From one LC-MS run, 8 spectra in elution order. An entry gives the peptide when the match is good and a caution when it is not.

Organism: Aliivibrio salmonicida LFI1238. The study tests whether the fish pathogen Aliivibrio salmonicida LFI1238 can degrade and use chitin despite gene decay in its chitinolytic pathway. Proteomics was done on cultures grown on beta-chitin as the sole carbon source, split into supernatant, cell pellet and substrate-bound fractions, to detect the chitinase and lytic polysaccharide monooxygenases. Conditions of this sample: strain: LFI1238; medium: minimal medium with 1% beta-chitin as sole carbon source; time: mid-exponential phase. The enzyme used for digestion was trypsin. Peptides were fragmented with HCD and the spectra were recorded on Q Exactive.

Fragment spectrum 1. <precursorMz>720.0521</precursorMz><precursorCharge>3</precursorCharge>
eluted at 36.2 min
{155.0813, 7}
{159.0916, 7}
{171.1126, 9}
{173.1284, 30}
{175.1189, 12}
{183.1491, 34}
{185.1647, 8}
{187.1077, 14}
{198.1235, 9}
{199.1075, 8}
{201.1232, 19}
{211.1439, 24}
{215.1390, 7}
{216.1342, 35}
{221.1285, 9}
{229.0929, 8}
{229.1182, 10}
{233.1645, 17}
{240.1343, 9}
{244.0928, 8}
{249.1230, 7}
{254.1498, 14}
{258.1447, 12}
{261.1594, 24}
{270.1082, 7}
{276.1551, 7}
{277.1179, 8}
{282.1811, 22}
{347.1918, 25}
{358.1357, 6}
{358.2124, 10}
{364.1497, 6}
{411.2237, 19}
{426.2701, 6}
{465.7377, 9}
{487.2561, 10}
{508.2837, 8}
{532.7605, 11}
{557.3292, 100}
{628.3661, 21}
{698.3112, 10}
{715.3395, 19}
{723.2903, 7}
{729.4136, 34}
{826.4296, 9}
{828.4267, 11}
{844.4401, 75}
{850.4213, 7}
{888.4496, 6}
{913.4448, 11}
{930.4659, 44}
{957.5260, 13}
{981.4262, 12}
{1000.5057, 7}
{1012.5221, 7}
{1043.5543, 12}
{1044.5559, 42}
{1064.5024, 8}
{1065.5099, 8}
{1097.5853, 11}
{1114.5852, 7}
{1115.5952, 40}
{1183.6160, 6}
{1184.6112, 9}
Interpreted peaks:
276.1551 y2
347.1918 y3
557.3292 y5
628.3661 y6
729.4136 y7
844.4401 y8
957.5260 y9
1044.5559 y10
1115.5952 y11
216.1342 b2
426.2701 b4
930.4659 b8
465.7377 b8++
1043.5543 b9
1114.5852 b10
258.1447 y2-H2O
826.4296 y8-H2O
1097.5853 y11-H2O
198.1235 b2-H2O
199.1075 b2-NH3
913.4448 b8-NH3
1183.6160 b11-H2O
173.1284 internal-SI-CO
183.1491 internal-PI-CO
201.1232 internal-SI
211.1439 internal-PI
229.0929 internal-NN
229.1182 internal-ID
233.1645 internal-IF-CO
244.0928 internal-EN
249.1230 internal-FE-CO
261.1594 internal-IF
277.1179 internal-FE
282.1811 internal-APL
358.1357 internal-ENN
358.2124 internal-PIF
411.2237 internal-PLAE
487.2561 internal-PIFE
715.3395 internal-PIFENN
1184.6112 b11-H2O M+1
Best candidate: SKPIFENNIASIDTAPLAEK (confidence 0.99)
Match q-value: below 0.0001
Measured neutral mass: 2157.134 Da
Residues whose order the peaks leave open: S1-K2, P3-I4, F5-N8, P16-L17, E19-K20

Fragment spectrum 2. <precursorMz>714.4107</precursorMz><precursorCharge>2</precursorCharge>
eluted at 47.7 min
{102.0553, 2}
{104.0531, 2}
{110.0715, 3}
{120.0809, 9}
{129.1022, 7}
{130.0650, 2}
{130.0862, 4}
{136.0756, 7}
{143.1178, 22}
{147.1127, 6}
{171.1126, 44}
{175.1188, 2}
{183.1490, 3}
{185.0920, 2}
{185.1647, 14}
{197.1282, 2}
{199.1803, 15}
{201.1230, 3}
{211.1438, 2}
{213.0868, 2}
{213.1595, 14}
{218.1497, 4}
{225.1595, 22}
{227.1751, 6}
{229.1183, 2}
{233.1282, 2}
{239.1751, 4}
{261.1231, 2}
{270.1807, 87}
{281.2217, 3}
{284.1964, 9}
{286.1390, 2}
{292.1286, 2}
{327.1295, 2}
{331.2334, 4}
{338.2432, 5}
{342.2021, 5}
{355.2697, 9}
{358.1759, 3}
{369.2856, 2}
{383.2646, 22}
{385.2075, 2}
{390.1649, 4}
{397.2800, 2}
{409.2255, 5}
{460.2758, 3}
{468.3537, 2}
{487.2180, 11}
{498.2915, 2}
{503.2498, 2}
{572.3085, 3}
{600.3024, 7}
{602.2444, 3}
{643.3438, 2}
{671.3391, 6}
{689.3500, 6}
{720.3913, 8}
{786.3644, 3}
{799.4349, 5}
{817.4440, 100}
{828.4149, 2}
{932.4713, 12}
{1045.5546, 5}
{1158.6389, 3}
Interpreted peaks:
147.1127 y1
218.1497 y2
331.2334 y3
460.2758 y4
720.3913 y6
817.4440 y7
409.2255 y7++
932.4713 y8
1045.5546 y9
1158.6389 y10
171.1126 b2
270.1807 b3
383.2646 b4
129.1022 y1-H2O
130.0862 y1-NH3
201.1230 y2-NH3
799.4349 y7-H2O
143.1178 a2
355.2697 a4
185.0920 internal-DP-CO
185.1647 internal-LV-CO
199.1803 internal-LI-CO
213.0868 internal-DP
213.1595 internal-LV
227.1751 internal-LI
229.1183 internal-ID
233.1282 internal-PY-CO
261.1231 internal-PY
342.2021 internal-LID
358.1759 internal-PPY
390.1649 internal-PYE
487.2180 internal-PPYE
503.2498 internal-PYEL
600.3024 internal-PPYEL
671.3391 internal-PPYELA
102.0553 imm E
136.0756 imm Y
Best candidate: GLVLIDPPYELAK (confidence 0.99)
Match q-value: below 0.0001
Measured neutral mass: 1426.807 Da
Residues whose order the peaks leave open: G1-L2, P8-Y9

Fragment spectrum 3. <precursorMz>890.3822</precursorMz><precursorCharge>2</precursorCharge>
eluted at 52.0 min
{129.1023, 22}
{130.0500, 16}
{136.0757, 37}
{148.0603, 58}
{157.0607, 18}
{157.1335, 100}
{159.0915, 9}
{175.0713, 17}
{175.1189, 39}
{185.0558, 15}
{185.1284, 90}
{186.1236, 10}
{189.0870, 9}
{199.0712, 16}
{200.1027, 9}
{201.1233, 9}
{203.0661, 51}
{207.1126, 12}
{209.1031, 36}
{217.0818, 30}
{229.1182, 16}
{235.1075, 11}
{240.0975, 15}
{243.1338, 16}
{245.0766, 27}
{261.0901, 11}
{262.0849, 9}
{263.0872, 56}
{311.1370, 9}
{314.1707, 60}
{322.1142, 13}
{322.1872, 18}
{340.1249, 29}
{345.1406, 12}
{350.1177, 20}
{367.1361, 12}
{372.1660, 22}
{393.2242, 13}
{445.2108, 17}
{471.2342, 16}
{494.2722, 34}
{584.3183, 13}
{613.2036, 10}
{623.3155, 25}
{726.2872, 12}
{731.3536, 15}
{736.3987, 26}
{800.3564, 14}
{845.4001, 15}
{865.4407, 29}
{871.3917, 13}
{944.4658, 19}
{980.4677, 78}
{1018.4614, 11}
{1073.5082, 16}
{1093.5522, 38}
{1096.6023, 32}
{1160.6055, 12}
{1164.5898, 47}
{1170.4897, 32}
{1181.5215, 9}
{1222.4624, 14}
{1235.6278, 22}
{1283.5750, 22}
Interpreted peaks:
148.0603 y1
263.0872 y2
350.1177 y3
1222.4624 y11
185.1284 b2
314.1707 b3
445.2108 b4
1170.4897 b11
1283.5750 b12
130.0500 y1-H2O
245.0766 y2-H2O
157.1335 a2
367.1361 internal-HGGD
Best candidate: ALEMIDMHGGDLFSDE (confidence 0.99)
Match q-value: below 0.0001
Measured neutral mass: 1778.750 Da
Residues whose order the peaks leave open: A1-L2, D6-D11

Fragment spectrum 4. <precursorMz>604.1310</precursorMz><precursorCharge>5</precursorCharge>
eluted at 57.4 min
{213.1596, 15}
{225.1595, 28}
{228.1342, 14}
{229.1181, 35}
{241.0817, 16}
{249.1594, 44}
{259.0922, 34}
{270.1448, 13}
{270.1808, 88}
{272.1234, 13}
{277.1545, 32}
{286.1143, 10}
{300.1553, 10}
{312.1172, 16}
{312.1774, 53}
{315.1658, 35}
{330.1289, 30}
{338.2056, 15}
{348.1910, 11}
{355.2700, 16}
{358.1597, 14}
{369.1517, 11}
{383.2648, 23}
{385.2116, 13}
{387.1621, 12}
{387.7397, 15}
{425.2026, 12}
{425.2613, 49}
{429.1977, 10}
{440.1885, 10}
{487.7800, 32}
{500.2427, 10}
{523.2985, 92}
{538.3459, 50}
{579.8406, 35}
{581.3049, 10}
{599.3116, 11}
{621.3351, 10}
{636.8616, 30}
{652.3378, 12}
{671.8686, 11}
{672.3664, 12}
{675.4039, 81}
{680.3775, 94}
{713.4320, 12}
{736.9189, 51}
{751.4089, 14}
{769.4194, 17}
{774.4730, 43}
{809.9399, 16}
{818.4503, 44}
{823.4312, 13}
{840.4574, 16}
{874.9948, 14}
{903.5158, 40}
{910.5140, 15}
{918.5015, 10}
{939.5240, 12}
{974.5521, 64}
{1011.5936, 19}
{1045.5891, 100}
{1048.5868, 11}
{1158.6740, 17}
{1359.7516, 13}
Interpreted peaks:
312.1774 y2
425.2613 y3
538.3459 y4
675.4039 y5
338.2056 y5++
774.4730 y6
387.7397 y6++
903.5158 y7
974.5521 y8
487.7800 y8++
1045.5891 y9
523.2985 y9++
1158.6740 y10
579.8406 y10++
636.8616 y11++
1359.7516 y12
680.3775 y12++
736.9189 y13++
818.4503 y14++
874.9948 y15++
910.5140 y16++
270.1808 b3
383.2648 b4
769.4194 b9
840.4574 b10
939.5240 b11
671.8686 y12-NH3++
809.9399 y14-NH3++
751.4089 b9-H2O
823.4312 b10-NH3
355.2700 a4
213.1596 internal-VI
228.1342 internal-NI
229.1181 internal-VE
241.0817 internal-EE-H2O
249.1594 internal-LY-CO
259.0922 internal-EE
272.1234 internal-AAE
277.1545 internal-LY
286.1143 internal-GGGN
300.1553 internal-AVE
312.1172 internal-EEA-H2O
315.1658 internal-LSN
330.1289 internal-EEA
348.1910 internal-ALY
358.1597 internal-VEE
429.1977 internal-AVEE
672.3664 y12-NH3++ M+1
Best candidate: VAVIGGGNTAVEEALYLSNIAAEVHLIHR (confidence 0.99)
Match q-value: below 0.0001
Measured neutral mass: 3015.619 Da
Residues whose order the peaks leave open: V1-V3, G5-T9, H28-R29

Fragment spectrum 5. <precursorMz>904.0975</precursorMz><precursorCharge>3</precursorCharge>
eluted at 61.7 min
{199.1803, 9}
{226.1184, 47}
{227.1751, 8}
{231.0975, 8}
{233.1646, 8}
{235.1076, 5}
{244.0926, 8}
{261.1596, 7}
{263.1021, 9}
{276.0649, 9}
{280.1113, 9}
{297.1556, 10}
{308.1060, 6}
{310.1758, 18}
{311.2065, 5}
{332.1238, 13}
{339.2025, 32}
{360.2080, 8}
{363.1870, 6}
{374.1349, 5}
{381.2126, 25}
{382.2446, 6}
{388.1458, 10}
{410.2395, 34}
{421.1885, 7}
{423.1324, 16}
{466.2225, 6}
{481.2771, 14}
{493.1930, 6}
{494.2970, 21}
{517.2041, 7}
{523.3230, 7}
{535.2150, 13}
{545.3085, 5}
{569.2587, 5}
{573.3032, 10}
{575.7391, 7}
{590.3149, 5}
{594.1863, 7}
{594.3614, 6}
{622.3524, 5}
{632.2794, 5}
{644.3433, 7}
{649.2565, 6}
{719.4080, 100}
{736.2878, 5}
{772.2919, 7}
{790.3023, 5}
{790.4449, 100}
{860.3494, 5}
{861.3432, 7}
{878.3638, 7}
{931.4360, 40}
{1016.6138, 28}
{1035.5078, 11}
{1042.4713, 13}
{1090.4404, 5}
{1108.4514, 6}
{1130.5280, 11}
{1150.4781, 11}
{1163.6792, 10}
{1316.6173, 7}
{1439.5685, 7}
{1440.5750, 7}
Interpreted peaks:
363.1870 y3
590.3149 y5
931.4360 y8
466.2225 y8++
1130.5280 y10
1316.6173 y11
1042.4713 y9-NH3
332.1238 b3-H2O
594.1863 b5-H2O
1150.4781 b11-H2O
Best candidate: EGYDM(+15.99)VVDAATLLWAQPEDNLSEK (confidence 0.60)
Measured neutral mass: 2709.271 Da

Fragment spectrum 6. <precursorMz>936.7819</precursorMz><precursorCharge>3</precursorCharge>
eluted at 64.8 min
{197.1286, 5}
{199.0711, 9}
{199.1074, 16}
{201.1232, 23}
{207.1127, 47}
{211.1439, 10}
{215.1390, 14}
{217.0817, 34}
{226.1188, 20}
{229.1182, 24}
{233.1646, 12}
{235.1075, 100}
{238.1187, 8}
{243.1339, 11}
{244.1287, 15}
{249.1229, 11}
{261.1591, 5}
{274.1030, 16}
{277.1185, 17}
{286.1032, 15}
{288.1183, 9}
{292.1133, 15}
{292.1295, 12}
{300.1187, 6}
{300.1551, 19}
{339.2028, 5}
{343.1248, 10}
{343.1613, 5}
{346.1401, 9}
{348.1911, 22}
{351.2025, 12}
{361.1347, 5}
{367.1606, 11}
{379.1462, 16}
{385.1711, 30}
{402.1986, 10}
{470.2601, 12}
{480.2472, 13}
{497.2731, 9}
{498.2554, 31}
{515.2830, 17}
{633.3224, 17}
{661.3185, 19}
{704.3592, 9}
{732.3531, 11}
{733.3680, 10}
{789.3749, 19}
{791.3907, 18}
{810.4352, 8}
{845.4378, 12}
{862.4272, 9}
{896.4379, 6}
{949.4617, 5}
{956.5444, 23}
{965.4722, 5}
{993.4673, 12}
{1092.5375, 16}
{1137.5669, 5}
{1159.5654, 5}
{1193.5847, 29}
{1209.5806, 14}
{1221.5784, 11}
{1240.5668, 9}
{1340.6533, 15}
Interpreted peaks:
292.1133 y3
379.1462 y4
896.4379 y8
1240.5668 y12
235.1075 b2
348.1911 b3
732.3531 b7
845.4378 b8
1193.5847 b11
1340.6533 b12
274.1030 y3-H2O
361.1347 y4-H2O
207.1127 a2
704.3592 a7
288.1183 internal-TGE
300.1551 internal-GEL
385.1711 internal-PTGE
402.1986 internal-SADK
498.2554 internal-PTGEL
661.3185 internal-PTGELY
Best candidate: YALPTGELYQGFVEASADKIFESTDG (confidence 0.90)
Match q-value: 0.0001
Measured neutral mass: 2807.324 Da
Residues whose order the peaks leave open: Y1-A2, P4-E7, Y9-G11, V13-E14, A15-D18, K19-E22, T24-G26

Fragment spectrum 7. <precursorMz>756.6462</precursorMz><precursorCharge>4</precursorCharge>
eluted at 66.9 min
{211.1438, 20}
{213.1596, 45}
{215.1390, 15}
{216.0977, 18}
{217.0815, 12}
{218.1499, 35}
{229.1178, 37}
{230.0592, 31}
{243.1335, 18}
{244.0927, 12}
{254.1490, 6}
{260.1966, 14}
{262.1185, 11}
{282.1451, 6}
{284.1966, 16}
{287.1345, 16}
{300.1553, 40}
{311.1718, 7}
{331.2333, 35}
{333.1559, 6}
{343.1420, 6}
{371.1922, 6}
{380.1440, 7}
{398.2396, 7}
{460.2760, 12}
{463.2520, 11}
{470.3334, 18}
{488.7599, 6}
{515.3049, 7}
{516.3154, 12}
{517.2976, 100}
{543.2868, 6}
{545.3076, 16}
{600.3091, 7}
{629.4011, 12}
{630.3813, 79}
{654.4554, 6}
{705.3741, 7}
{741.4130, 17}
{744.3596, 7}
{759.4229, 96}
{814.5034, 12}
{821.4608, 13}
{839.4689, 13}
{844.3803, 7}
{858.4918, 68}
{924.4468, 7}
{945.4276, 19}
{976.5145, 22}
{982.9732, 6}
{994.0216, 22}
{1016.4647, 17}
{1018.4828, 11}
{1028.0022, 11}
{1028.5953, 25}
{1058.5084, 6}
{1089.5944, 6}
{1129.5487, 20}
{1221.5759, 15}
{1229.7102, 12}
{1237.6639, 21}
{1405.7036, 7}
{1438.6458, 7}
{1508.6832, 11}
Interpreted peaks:
218.1499 y2
331.2333 y3
460.2760 y4
517.2976 y5
630.3813 y6
759.4229 y7
858.4918 y8
821.4608 y15++
994.0216 y18++
213.1596 b2
284.1966 b3
398.2396 b4
545.3076 b5
924.4468 b8
741.4130 y7-H2O
744.3596 b7-NH3
982.9732 b17-NH3++
1018.4828 b18-NH3++
215.1390 internal-LT
216.0977 internal-DQ-CO
217.0815 internal-SE
229.1178 internal-VE
243.1335 internal-EL
244.0927 internal-DQ
262.1185 internal-NF
300.1553 internal-DAL
333.1559 internal-ANF
371.1922 internal-GELA
380.1440 internal-SEY
Best candidate: VIANFSEYLTEDQRISDALVELGELAK (confidence 0.99)
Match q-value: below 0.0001
Measured neutral mass: 3022.556 Da
Residues whose order the peaks leave open: V1-I2, S6-Y8, T10-D12, Q13-L19, A26-K27

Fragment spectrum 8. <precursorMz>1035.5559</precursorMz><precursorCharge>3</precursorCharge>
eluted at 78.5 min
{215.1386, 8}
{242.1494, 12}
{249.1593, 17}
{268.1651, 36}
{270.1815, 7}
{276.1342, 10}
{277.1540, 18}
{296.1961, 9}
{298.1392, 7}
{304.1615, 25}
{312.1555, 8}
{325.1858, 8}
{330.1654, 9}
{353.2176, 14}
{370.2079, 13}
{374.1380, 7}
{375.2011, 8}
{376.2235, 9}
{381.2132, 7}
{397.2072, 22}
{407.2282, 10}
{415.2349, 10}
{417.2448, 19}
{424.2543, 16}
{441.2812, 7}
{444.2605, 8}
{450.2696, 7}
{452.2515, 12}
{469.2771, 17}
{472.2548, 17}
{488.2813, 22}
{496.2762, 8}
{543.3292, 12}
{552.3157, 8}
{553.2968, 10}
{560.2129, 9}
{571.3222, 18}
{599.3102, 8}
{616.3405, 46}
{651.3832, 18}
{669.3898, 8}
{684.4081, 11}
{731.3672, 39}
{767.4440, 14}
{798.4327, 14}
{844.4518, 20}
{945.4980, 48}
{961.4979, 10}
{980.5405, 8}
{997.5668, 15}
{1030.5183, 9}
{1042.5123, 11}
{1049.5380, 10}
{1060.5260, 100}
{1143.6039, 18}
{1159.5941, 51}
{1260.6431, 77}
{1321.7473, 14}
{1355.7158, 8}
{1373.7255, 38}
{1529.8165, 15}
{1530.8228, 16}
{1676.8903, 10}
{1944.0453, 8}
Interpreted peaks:
304.1615 y2
417.2448 y3
488.2813 y4
616.3405 y5
731.3672 y6
844.4518 y7
945.4980 y8
1060.5260 y9
1159.5941 y10
1260.6431 y11
1373.7255 y12
1529.8165 y14
1676.8903 y15
1944.0453 y18
242.1494 b3
370.2079 b4
469.2771 b5
669.3898 b7
798.4327 b8
961.4979 b9
599.3102 y5-NH3
1042.5123 y9-H2O
1355.7158 y12-H2O
452.2515 b5-NH3
651.3832 b7-H2O
1030.5183 b10-H2O
1143.6039 b11-H2O
441.2812 a5
215.1386 internal-LT
268.1651 internal-PVA
270.1815 internal-GVL
276.1342 internal-AFG
312.1555 internal-SLE-H2O
330.1654 internal-SLE
375.2011 internal-VAFG
415.2349 internal-PVAF
472.2548 internal-PVAFG
571.3222 internal-PVAFGV
1530.8228 y14 M+1
Best candidate: GLAQVSLEYSIPVAFGVLTVDTIDQAIER (confidence 0.99)
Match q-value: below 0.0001
Measured neutral mass: 3103.646 Da
Residues whose order the peaks leave open: G1-A3, S6-L7, S10-I11, P12-A14, G16-V17, E28-R29